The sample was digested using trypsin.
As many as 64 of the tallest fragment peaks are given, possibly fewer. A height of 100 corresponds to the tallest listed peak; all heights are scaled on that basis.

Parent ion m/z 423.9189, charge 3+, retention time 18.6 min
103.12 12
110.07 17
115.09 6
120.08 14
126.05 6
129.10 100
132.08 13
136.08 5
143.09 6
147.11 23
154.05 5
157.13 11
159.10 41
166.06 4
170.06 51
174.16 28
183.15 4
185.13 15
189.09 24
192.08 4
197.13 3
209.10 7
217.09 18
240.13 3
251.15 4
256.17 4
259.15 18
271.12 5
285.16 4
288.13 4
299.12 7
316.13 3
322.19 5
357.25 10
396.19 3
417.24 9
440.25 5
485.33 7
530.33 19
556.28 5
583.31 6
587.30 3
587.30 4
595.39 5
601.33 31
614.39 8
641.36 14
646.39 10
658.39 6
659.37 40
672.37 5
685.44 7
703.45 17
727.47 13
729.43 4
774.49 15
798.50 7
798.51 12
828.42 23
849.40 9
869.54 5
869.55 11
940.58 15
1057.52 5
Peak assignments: 147.11 -> y1 +K; 357.25 -> y3 +PL; 614.39 -> y5 +EK; 727.47 -> y6 +I; 798.51 -> y7 +A; 869.55 -> y8 +A; 940.58 -> y9 +A; 129.10 -> y1-H2O; 189.09 -> a2
Top hit: SEIAAAIEKPLK
Conf.: 90%
PTMs: none; Formula: C57H100N14O18; Precursor mass error: +0.7 ppm; Share of listed intensity explained: 27%; Cleavages seen: 7 of 11; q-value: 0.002; Precursor neutral mass: 1268.735 Da; Order not fixed by the main ion series: S1-I3, E8-K9, P10-L11